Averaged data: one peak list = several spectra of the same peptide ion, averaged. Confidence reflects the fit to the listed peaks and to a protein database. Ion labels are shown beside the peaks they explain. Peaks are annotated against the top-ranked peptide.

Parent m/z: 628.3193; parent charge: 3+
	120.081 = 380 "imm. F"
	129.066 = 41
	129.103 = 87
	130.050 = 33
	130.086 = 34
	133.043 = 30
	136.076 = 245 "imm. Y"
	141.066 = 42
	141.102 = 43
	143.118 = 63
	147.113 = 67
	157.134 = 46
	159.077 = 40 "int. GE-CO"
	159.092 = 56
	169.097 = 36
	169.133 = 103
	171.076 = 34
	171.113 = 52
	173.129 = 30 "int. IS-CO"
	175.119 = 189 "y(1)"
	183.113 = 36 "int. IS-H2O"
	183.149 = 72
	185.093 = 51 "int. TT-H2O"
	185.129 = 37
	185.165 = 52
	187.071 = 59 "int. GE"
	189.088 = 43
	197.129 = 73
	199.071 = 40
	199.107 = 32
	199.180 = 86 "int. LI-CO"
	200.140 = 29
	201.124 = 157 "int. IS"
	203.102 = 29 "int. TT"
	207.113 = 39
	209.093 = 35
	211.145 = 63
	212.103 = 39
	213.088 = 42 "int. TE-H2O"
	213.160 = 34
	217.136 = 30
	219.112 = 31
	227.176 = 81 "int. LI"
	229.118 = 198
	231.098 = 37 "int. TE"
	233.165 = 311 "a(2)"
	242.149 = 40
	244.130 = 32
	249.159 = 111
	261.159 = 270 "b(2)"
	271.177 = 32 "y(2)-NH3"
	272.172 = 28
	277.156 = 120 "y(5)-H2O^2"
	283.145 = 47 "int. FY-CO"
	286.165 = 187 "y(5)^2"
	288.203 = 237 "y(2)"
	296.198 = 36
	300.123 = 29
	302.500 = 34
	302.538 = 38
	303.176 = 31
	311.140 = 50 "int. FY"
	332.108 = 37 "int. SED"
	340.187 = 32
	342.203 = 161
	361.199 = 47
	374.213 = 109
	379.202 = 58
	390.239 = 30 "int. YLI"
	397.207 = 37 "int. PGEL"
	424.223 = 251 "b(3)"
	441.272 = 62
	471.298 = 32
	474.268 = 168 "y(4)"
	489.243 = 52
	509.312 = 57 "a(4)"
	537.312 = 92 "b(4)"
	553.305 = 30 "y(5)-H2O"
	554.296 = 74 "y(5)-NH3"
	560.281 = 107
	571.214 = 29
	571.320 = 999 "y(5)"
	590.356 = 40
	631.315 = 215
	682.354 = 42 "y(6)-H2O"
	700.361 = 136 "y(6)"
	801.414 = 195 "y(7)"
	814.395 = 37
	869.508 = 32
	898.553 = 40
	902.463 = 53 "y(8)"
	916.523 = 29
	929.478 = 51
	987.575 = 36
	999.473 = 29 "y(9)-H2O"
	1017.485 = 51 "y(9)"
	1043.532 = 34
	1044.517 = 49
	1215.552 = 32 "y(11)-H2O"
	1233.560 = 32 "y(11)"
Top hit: LFYLISEDTTEPGELR (99%)
Modified residues: none
Explained intensity: 61%
Residues the ladder does not order: L1-F2, S6-E7, G13-E14

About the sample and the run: This one is from Escherichia coli. Acquired with HCD fragmentation.